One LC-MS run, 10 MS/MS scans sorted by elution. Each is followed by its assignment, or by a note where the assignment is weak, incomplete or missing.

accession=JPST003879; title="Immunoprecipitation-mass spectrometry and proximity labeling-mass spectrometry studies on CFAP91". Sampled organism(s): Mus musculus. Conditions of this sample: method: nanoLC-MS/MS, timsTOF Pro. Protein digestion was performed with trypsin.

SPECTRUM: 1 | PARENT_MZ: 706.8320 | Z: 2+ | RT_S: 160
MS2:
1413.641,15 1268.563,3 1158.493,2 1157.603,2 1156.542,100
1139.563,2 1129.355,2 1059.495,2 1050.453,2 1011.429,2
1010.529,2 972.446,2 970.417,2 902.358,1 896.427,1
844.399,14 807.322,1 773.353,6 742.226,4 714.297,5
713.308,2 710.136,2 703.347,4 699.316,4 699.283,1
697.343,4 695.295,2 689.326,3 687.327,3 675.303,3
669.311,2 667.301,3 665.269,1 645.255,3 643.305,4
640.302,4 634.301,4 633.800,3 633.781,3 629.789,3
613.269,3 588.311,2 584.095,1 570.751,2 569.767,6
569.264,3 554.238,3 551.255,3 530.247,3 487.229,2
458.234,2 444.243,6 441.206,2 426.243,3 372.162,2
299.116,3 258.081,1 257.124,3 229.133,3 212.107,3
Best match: [+57.0215]-AQPSQAAEEPAEK (moderate, 70%); another sequence or form (very weak, 30%)
Peak identities:
ion	m/z
b(2)	257.124
b(4)	441.206
y(4)	444.243
y(10) 2+	530.247
b(5)-H2O	551.255
b(5)	569.264
y(11)-H2O 2+	569.767
y(12)-H2O 2+	633.800
y(12)-H2O 2+ isotope	634.301
b(6)	640.302
y(7)	773.353
y(8)	844.399
y(9)	972.446
y(10)	1059.495
y(11)	1156.542

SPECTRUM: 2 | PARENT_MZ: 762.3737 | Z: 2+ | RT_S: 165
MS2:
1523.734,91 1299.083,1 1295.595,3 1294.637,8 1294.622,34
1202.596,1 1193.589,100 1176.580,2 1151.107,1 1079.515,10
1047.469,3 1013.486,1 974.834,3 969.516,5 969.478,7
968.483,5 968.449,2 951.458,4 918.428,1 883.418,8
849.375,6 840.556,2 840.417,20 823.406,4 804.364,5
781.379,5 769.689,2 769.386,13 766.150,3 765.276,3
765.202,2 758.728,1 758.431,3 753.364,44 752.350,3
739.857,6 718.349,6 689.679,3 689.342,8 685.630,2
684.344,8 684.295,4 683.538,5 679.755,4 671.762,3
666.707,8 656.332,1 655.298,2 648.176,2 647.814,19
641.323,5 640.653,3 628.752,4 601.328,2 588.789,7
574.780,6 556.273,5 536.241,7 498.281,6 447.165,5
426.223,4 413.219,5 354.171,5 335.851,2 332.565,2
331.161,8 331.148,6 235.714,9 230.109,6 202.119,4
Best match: [+57.0215]-TATPQQAQEVHEK (moderate, 70%); another sequence or form (very weak, 30%)
Peak identities:
ion	m/z
a(2)	202.119
b(2)	230.109
b(3)	331.161
y(3)	413.219
b(5)	556.273
y(10)-NH3 2+	588.789
y(5)	641.323
y(11) 2+	647.814
a(6)	656.332
b(6)	684.344
y(6)-NH3	752.350
parent-H2O 2+	753.364
y(6)	769.386
y(7)-NH3	823.406
y(7)	840.417
b(8)	883.418
y(8)-NH3	951.458
y(8)	968.483
y(9)-NH3	1079.515
y(10)-NH3	1176.580
y(10)	1193.589
y(11)	1294.637
parent	1523.734

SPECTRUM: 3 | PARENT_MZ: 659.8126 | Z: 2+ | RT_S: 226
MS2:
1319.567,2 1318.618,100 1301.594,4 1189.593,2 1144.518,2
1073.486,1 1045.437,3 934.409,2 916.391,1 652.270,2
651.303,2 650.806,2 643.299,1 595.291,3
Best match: EVRGEEESEVR (strong, 90%)
Precursor error: -4.1 ppm | Cleavages seen: 5 of 10 | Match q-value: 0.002
Peak identities:
ion	m/z
y(10) 2+	595.291
parent-H2O 2+	650.806
parent-NH3 2+	651.303
b(8)	916.391
y(8)	934.409
b(9)	1045.437
y(9)-NH3	1073.486
b(10)	1144.518
y(10)	1189.593
parent	1318.618

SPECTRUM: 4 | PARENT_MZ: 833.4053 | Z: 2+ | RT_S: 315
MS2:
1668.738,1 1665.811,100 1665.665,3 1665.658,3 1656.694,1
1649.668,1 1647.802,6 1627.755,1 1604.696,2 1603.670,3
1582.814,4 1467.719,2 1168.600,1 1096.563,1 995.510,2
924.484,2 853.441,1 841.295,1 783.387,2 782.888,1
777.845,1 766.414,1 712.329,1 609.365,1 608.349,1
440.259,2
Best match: TPGN[+0.9840]QATAASGTPAPPAR (moderate, 65%); TPGNQ[+0.9840]ATAASGTPAPPAR (very weak, 20%); another sequence or form (very weak, 15%)
The doubt is over which residue is modified.
Peak identities for the first candidate:
ion	m/z
y(4)	440.259
y(6)	608.349
y(8)	766.414
y(17) 2+	782.888
y(17) 2+ isotope	783.387
y(9)	853.441
y(10)	924.484
y(11)	995.510
y(12)	1096.563
y(16)	1467.719
parent	1665.811

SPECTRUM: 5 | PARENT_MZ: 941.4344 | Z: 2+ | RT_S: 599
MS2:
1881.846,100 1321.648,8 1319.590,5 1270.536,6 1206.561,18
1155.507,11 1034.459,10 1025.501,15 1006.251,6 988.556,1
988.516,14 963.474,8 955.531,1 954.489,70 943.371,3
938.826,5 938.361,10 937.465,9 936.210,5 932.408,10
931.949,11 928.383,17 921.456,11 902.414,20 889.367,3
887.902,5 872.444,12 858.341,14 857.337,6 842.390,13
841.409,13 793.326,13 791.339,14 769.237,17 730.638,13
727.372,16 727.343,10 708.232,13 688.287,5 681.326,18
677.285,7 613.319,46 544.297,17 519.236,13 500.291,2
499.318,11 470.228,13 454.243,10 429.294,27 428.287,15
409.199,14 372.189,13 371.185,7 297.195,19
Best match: [+57.0215]-IAEEINNIAYEM[+15.9949]ENR (weak, 40%); another sequence or form (weak, 60%)
Peak identities:
ion	m/z
b(5)	613.319
b(6)	727.372
b(7)	841.409
y(6)	857.337
y(7)	928.383
b(8)-NH3	937.465
b(8)	954.489
y(9)	1155.507

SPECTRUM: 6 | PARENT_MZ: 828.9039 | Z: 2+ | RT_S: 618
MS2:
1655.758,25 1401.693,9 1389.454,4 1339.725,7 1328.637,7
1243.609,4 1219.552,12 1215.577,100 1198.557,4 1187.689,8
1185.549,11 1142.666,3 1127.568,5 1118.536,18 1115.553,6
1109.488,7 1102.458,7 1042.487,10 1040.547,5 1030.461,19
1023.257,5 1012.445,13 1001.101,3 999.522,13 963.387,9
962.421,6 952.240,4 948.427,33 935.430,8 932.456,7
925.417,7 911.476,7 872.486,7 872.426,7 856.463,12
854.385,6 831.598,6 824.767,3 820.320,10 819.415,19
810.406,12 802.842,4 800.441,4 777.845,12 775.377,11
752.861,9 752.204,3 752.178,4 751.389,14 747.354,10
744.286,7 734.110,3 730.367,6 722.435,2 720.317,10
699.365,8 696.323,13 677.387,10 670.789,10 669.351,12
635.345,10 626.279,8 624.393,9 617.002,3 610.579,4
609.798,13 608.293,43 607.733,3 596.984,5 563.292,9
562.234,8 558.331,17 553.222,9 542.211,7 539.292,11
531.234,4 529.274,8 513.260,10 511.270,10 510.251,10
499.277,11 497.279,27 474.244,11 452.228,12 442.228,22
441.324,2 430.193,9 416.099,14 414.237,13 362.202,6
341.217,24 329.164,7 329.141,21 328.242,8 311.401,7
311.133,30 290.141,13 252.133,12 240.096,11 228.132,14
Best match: [+57.0215]-EAAIPGLNEDEVASGK (very weak, 35%); another sequence or form (moderate, 65%)
Peak identities:
ion	m/z
b(2)-H2O	240.096
b(3)-H2O	311.133
b(3)	329.141
y(4)	362.202
b(4)	442.228
b(5)	539.292
y(12) 2+	608.293
PGLNED internal	626.279
b(9)-NH3	935.430
y(9)	948.427
y(11)	1118.536
y(12)-NH3	1198.557
y(12)	1215.577

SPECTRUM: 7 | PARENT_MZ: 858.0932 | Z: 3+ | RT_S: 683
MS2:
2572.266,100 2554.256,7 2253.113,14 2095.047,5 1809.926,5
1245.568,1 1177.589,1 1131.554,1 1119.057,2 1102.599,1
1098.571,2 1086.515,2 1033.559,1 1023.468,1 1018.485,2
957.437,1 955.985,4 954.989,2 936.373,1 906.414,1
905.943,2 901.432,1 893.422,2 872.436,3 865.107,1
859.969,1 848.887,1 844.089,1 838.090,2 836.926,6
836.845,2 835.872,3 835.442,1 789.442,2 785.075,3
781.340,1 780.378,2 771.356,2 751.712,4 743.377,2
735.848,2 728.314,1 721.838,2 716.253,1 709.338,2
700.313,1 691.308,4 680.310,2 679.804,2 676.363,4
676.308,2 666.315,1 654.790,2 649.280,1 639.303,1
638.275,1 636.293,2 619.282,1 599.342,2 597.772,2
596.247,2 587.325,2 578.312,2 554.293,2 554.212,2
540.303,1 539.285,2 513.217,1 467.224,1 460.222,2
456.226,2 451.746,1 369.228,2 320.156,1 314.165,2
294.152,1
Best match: [+57.0215]-YVGTWVHGQQEGAAELIHLNHR (moderate, 65%); another sequence or form (very weak, 35%)
Peak identities:
ion	m/z
VHG internal	294.152
b(2)	320.156
b(4)-H2O	460.222
y(10)-H2O 2+	578.312
y(10) 2+	587.325
y(5)	676.363
b(12)-H2O 2+	691.308
b(12) 2+	700.313
b(13) 2+	735.848
y(20) 3+	751.712
b(14) 2+	771.356
y(6)	789.442
b(15) 2+	835.872
y(15) 2+	836.926
y(17) 2+	954.989
b(8)	957.437
y(19) 2+	1098.571
y(9)	1102.599
y(16)	1809.926
y(18)	2095.047
y(20)	2253.113
parent	2572.266

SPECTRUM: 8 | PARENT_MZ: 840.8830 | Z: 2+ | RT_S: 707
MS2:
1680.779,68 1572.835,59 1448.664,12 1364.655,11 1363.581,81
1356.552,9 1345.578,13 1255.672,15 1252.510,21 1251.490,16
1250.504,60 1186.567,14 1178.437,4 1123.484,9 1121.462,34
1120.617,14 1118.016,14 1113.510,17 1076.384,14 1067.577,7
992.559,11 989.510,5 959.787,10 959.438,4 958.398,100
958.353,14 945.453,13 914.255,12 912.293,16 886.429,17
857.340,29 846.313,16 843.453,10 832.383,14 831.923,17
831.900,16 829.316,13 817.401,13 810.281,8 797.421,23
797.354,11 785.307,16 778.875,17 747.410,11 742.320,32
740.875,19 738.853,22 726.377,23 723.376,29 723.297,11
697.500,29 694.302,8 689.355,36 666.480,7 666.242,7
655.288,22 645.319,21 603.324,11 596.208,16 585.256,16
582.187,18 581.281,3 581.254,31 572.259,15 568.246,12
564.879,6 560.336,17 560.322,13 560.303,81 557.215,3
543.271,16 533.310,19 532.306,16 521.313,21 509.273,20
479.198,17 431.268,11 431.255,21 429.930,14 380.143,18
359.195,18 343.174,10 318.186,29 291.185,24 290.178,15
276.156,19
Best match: [+57.0215]-LFLEYTDSSYEEK (moderate, 70%); another sequence or form (very weak, 30%)
Peak identities:
ion	m/z
y(2)	276.156
b(2)	318.186
YTD internal	380.143
b(3)	431.268
b(4)	560.303
y(5)	655.288
b(5)	723.376
y(6)	742.320
parent-NH3 2+	832.383
y(7)	857.340
y(8)	958.398
b(9)	1113.510
y(9)	1121.462
y(10)	1250.504
y(11)-H2O	1345.578
y(11)	1363.581

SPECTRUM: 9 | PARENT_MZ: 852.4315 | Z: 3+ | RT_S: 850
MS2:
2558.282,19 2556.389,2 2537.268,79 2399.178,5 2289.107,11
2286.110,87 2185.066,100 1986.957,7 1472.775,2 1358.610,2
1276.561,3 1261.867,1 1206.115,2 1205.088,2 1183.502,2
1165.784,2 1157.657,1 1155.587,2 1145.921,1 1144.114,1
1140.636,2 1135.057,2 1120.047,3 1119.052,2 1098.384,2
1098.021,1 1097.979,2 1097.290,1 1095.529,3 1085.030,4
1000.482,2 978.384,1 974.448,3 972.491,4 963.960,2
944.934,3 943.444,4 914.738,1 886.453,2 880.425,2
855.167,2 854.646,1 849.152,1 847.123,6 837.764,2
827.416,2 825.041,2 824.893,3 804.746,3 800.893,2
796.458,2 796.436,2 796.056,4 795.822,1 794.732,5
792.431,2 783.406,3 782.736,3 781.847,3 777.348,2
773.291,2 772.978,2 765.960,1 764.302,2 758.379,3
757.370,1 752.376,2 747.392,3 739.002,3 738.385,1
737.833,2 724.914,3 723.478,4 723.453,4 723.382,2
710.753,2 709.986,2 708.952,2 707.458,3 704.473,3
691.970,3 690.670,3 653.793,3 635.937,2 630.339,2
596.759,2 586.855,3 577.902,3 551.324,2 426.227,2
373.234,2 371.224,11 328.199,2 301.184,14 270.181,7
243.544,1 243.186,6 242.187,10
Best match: [+57.0215]-VLTPTQVMNRPSSISWDGLDPGK (weak, 40%); another sequence or form (weak, 60%)
Peak identities:
ion	m/z
a(2)	242.187
b(2)	270.181
y(3)	301.184
b(3)	371.224
b(5)-H2O	551.324
b(7)	796.458
y(16) 2+	880.425
y(9)	974.448
b(20)-H2O 2+	1119.052
y(21)-NH3 2+	1135.057
b(22) 2+	1205.088
y(18)	1986.957
y(20)	2185.066
y(21)	2286.110
y(22)	2399.178

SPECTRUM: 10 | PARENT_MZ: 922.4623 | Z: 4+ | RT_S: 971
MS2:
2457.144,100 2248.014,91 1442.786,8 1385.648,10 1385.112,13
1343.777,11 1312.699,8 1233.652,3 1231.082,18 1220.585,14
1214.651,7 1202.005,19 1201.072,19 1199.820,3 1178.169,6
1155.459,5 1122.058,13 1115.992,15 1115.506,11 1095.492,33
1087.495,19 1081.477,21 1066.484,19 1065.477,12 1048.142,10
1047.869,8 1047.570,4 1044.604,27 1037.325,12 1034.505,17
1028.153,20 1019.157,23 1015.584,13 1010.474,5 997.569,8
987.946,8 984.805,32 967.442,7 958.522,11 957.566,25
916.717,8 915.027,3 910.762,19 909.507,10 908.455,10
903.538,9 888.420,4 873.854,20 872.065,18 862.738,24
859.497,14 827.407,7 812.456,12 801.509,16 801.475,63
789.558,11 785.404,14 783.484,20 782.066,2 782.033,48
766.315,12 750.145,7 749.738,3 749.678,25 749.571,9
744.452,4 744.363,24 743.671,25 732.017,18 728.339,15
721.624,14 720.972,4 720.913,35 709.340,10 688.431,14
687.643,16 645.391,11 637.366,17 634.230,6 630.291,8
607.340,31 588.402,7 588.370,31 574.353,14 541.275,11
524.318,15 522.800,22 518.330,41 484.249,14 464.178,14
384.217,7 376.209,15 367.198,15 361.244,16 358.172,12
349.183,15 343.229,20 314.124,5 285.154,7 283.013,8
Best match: [+57.0215]-LGVNPTSC[+57.0215]HGWVLGEHGDSSVPIWSGVNVAGVTLK (very weak, 15%); LGVNPTSC[+57.0215]H[+57.0215]GWVLGEHGDSSVPIWSGVNVAGVTLK (very weak, 10%); LGVNPTSC[+57.0215]HGWVLGEH[+57.0215]GDSSVPIWSGVNVAGVTLK (very weak, 5%); another sequence or form (moderate, 70%)
The doubt is over which residue is modified.
Peak identities for the first candidate:
ion	m/z
NVA internal	285.154
y(3)-H2O	343.229
SGVN internal	358.172
y(3)	361.244
y(11) 2+	522.800
PIWSG internal	541.275
y(6)	588.370
y(12)-NH3 2+	607.340
b(19) 3+	687.643
b(7)-NH3	709.340
y(14) 2+	720.913
b(21) 3+	749.678
b(22) 3+	782.033
y(8)	801.475
b(25) 3+	910.762
y(10)	957.566
y(11)	1044.604
b(20)-H2O 2+	1065.477
b(21)-NH3 2+	1115.506
b(23)-NH3 2+	1220.585
y(13)	1343.777
b(26)-NH3 2+	1385.648
b(23)	2457.144